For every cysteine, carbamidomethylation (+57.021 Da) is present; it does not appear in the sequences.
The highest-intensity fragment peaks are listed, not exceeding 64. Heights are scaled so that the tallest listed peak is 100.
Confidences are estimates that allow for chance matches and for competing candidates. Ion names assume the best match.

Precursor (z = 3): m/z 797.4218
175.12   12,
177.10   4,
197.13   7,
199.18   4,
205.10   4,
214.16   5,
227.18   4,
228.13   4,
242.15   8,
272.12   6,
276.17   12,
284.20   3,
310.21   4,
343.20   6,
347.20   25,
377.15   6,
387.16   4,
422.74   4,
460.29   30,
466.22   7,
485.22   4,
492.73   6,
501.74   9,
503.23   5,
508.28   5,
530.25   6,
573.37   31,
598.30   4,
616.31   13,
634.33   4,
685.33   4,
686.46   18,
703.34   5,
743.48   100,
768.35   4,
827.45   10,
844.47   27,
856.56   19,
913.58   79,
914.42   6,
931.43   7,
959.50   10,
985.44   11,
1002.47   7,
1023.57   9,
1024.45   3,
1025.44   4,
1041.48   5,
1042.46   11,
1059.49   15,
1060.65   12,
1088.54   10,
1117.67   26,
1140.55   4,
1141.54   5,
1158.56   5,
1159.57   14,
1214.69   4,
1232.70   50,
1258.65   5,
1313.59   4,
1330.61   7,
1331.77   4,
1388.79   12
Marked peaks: y1 +R 175.12, y2 +T 276.17, y3 +A 347.20, y4 +L 460.29, y5 +L 573.37, y6 +L 686.46, y7 +G 743.48, y8 +L 856.56, y9 +G 913.58, y10 +F 1060.65, y11 +G 1117.67, y12 +D 1232.70, y13 +V 1331.77, y14 +G 1388.79, b2 +QL 242.15, b3 +T 343.20, b4 +C 503.23, b5 +I 616.31, b6 +S 703.34, b8 +NN 931.43, b9 +A 1002.47, b10 +G 1059.49, b11 +V 1158.56, b13 +DG 1330.61, y12-H2O 1214.69, b4-H2O 485.22, b5-H2O 598.30, b6-H2O 685.33, b9-NH3 985.44, b10-H2O 1041.48, b10-NH3 1042.46, b11-H2O 1140.55, b11-NH3 1141.54, b13-NH3 1313.59, a2 214.16, internal GF-CO 177.10, internal LL-CO 199.18, internal GF 205.10, internal LL 227.18, internal AGV 228.13, internal GVD 272.12, internal LGL 284.20, internal DGFG 377.15, internal SNNA 387.16
Best match: QLTCISNNAGVDGFGLGLLLATR, 99%
Molecular formula: C103H172N30O33S | Error: +0.5 ppm | Intensity explained: 80% | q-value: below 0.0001 | Protein: CoA transferase subunit A (H16_A1331, Q0KC00) | Residues: 47-69 | Organism: Cupriavidus necator | Precursor neutral mass: 2389.244 Da | Order not fixed by the main ion series: Q1-L2

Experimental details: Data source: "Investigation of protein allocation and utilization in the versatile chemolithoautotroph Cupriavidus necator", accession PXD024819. Derived from Cupriavidus necator H16. The study asks how the chemolithoautotroph Cupriavidus necator H16 allocates its proteome across growth conditions. Cells were grown in chemostats limited by fructose, formate, succinate or ammonium, with the dilution (growth) rate raised stepwise from 0.05 to 0.25 per hour. Steady-state proteomes were quantified label-free and used to constrain a resource balance analysis model. Experimental condition: strain: H16 (DSM 428); genome: GCA_000009285.2; material: whole cells; setting: chemostat steady state; medium: minimal medium, ammonium limitation (fructose carbon source); dilution rate: 0.20 per hour. Enzyme used for proteolysis: trypsin. The fragmentation method was HCD, and the measurements were made on Q Exactive HF.